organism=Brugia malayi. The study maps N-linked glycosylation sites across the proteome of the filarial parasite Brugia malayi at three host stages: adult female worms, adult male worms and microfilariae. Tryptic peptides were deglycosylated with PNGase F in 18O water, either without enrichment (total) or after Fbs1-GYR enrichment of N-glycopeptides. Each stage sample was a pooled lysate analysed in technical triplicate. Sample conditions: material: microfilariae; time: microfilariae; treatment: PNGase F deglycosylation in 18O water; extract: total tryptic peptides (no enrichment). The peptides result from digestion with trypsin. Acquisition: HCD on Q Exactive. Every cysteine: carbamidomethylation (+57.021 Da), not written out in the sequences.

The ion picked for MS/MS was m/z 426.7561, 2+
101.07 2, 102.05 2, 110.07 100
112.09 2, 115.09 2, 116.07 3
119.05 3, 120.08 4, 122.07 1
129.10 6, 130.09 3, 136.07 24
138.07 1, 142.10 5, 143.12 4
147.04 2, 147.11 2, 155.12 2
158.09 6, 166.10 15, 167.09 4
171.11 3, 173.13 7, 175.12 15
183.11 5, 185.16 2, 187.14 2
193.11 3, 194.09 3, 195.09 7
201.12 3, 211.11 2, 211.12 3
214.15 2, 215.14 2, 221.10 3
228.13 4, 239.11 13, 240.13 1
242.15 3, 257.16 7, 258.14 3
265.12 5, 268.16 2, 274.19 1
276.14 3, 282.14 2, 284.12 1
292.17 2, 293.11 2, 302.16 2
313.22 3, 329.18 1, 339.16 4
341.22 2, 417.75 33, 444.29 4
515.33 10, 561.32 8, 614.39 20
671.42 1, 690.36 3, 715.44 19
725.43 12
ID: HTVAGIVR
Chance of being right: 99%
Matched intensity: 63%
Cleavages seen: 6 of 7
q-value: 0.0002
From protein: Bm6380 (Bma-mrg-1.2, A0A0K0JMY2)
Location: 207-214
Organism: Brugia malayi
Observed mass: 851.498 Da
Peak labels: Imm-H 110.07, parent-H2O^2 417.75, y6 614.39, y7 715.44, y1 175.12, b2 239.11, y5 515.33, int(TV-CO) 173.13, y2-NH3 257.16, y1-NH3 158.09, int(TV-H2O) 183.11, int(VAG) 228.13, int(VA-CO) 143.12, y4 444.29, int(VA) 171.11, a2 211.12, int(TV) 201.12, b2-H2O 221.10, int(AGI) 242.15, int(VAGI) 341.22, Imm-R-NH3 112.09, y2 274.19, int(TVAG) 329.18